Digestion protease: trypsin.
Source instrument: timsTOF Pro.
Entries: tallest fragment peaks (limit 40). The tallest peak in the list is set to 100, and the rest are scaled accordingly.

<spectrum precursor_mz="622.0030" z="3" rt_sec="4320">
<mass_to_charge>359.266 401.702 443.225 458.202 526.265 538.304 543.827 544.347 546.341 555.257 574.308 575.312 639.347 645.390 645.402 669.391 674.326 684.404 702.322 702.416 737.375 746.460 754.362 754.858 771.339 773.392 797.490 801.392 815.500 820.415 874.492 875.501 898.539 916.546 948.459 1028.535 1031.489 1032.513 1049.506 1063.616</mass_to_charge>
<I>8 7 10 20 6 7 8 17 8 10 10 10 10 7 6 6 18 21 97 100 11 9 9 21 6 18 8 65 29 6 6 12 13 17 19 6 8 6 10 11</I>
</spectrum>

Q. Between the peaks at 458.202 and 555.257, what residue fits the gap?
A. They sit 97.055 apart, and that matches proline (P) (residue mass 97.053).

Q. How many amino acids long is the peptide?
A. 17 residues in total.

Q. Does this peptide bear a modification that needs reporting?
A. No modification to report.

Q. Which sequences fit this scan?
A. DRGEPFVFTIGTGQVIK, very high

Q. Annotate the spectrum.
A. y3 at 359.27; y5 at 544.35; y6 at 645.39; y7 at 702.42; y8 at 815.50; y9 at 916.55; y10 at 1063.62; b4 at 458.20; b5 at 555.26; b6 at 702.32; b7 at 801.39; b8 at 948.46; b9 at 1049.51; y7-H2O at 684.40; y8-H2O at 797.49; y9-H2O at 898.54; b9-H2O at 1031.49; a6 at 674.33; a7 at 773.39

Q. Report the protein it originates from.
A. peptidylprolyl isomerase (EDS130_LOCUS40470, A0A815QPG6, Adineta ricciae), residues 65 to 81.

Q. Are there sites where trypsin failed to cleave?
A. Cleavage was missed after R2, for a total of 1.